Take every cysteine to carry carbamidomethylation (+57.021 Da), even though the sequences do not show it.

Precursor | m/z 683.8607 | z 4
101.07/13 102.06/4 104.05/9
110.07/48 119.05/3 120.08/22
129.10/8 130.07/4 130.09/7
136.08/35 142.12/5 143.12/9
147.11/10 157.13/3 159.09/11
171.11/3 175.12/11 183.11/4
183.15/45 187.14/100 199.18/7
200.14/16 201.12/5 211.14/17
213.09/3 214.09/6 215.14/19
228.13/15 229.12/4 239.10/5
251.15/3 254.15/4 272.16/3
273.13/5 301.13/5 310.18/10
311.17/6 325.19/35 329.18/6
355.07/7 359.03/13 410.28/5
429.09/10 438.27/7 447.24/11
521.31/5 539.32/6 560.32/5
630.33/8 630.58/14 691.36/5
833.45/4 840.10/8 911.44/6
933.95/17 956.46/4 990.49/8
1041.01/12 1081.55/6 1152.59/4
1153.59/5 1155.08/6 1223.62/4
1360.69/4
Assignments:
* 147.11 = y1 +K
* 310.18 = y2 +Y
* 447.24 = y3 +H
* 560.32 = y4 +L
* 691.36 = y5 +M
* 911.44 = y7 +GY
* 1081.55 = y9 +GL
* 1152.59 = y10 +A
* 1223.62 = y11 +A
* 1360.69 = y12 +H
* 933.95 = y17++
* 990.49 = y18++ +I
* 1041.01 = y19++ +T
* 840.10 = y23+++
* 630.33 = y23++++
* 215.14 = b2 +TL
* 539.32 = b5 +PIN
* 129.10 = y1-H2O
* 130.09 = y1-NH3
* 521.31 = b5-H2O
* 187.14 = a2
* 143.12 = int. IG-CO
* 171.11 = int. IG
* 183.15 = int. LP-CO
* 200.14 = int. IN-CO
* 211.14 = int. LP
* 228.13 = int. IN
* 251.15 = int. LH
* 254.15 = int. TIG-H2O
* 272.16 = int. TIG
* 273.13 = int. HY-CO
* 301.13 = int. HY
* 311.17 = int. NIT-H2O
* 325.19 = int. PIN
* 329.18 = int. NIT
* 438.27 = int. LPIN
* 101.07 = imm. Q
* 104.05 = imm. M
* 110.07 = imm. H
* 136.08 = imm. Y
* 630.58 = y23++++ 13C
* 1153.59 = y10 13C
Peptide candidates:
1. TLPINITIGAQYSHAAGLGYMLHYK | 0.99
PTMs: none
Formula: C126H194N32O34S
Theoretical neutral mass: 2731.4156 Da
Precursor mass error: -0.7 ppm
Intensity explained: 80%
Order not fixed by the main ion series: T1-L2, P3-N5, G9-S13, G17-L18, G19-Y20

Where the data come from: The sample was digested using trypsin. The instrument was Q Exactive.